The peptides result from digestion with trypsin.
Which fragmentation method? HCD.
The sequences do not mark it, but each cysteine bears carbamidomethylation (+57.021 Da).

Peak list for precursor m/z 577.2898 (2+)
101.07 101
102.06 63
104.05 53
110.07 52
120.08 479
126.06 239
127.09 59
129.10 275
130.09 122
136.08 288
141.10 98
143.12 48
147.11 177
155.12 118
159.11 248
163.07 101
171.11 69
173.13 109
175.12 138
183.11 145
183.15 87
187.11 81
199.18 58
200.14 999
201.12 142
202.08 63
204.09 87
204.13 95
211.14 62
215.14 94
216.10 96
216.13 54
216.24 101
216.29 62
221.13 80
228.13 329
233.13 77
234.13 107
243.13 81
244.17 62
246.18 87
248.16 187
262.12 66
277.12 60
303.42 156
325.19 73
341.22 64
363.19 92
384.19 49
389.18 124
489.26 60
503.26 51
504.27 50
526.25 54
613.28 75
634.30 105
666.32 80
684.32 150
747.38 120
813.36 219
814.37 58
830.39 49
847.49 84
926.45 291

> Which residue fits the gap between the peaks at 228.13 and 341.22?
Observed 113.09, residue mass 113.08, matched to leucine or isoleucine (L/I).

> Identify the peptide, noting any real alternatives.
  NILEASYDTK [99%]

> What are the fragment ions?
147.11: y1+
248.16: y2+
363.19: y3+
526.25: y4+
613.28: y5+
684.32: y6+
813.36: y7+
926.45: y8+
228.13: b2+
341.22: b3+
129.10: y1-H2O+
130.09: y1-NH3+
200.14: a2+
102.06: imm E
136.08: imm Y

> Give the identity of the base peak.
It is a2+ at m/z 200.14: the first 2 residues (NI), charge 1+, minus CO.

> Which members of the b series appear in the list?
b2 and b3.

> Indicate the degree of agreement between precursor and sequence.
theoretical_mz=577.2904; error=-1.1 ppm.